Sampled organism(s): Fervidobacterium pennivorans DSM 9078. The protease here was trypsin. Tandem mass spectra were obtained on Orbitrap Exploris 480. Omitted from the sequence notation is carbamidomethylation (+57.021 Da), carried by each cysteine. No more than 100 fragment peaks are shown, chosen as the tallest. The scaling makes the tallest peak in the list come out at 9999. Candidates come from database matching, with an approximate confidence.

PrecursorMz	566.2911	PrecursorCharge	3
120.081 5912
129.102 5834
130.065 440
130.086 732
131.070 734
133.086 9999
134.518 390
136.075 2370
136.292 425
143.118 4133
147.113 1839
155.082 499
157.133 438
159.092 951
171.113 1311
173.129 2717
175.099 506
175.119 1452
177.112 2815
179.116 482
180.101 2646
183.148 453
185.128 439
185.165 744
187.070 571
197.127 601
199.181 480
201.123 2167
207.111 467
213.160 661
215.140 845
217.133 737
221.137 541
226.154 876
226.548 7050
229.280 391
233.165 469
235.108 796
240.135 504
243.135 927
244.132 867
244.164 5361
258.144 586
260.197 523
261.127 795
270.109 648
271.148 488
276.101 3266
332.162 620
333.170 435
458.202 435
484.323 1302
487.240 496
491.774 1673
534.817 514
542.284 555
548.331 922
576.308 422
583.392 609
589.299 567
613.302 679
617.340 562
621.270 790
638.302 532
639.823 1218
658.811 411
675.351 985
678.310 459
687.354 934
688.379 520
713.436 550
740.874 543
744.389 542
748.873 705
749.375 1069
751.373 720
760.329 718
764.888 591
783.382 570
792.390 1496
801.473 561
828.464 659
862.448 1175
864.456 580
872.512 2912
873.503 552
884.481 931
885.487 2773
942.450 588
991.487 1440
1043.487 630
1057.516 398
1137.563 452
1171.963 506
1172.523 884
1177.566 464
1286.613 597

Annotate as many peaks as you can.
175.119: y1 +R, 621.270: y5, 862.448: y7 +KI, 991.487: y8 +E, 589.299: y10^2+ +SV, 639.823: y11^2+ +T, 748.873: y13^2+ +FA, 792.390: y14^2+ +S, 201.123: b2 +IS, 487.240: y8-18^2+, 783.382: y14-18^2+, 687.354: b13-18^2+, 173.129: a2, 120.081: imm(F), 749.375: y13^2+ isotope

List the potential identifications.
ISFATSVEKIEEGMR
Chance of being right: 0.99

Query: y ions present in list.
y1, y5, y7, y8, y10, y11, y13 and y14.

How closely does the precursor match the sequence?
Theory gives m/z 566.2907; the error is then +0.8 ppm.

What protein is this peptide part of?
Aspartate/tyrosine/aromatic aminotransferase (Ferpe_1083, H9UCE5), residues 352 to 366.